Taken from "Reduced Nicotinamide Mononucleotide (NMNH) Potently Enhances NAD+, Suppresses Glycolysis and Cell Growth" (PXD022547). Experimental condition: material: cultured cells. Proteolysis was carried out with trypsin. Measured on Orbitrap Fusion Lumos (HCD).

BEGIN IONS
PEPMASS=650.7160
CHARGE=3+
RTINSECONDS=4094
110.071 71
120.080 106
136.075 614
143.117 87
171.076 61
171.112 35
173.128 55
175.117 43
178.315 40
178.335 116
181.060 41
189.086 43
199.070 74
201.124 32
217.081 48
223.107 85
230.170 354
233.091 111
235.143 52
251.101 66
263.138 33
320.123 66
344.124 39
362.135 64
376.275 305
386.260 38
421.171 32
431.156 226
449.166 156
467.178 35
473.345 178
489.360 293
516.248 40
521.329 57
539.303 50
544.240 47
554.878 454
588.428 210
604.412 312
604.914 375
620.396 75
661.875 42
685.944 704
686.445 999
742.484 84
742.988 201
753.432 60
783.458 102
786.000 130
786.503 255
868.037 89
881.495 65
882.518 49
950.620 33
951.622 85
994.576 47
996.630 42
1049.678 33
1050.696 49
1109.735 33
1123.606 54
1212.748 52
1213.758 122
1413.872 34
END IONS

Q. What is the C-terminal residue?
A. K, lysine.

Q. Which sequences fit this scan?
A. ESYSIYVYK(tmt)VLK(tmt), probability 0.99

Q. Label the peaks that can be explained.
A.
376.275  y1 +K(tmt)
489.360  y2 +L
588.428  y3 +V
473.345  y4++ +K(tmt)
554.878  y5++ +Y
604.412  y6++ +V
685.944  y7++ +Y
742.484  y8++ +I
786.000  y9++ +S
217.081  b2 +ES
467.178  b4 +YS
199.070  b2-H2O
362.135  b3-H2O
449.166  b4-H2O
189.086  a2
173.128  internal-SI-CO
201.124  internal-SI
223.107  internal-SY-CO
233.091  internal-SY-H2O
235.143  internal-YV-CO
251.101  internal-SY
263.138  internal-YV
521.329  internal-YK(tmt)
620.396  internal-VYK(tmt)
783.458  internal-YVYK(tmt)
136.075  imm Y
230.170  tag ion
604.914  y6++ M+1
686.445  y7++ M+1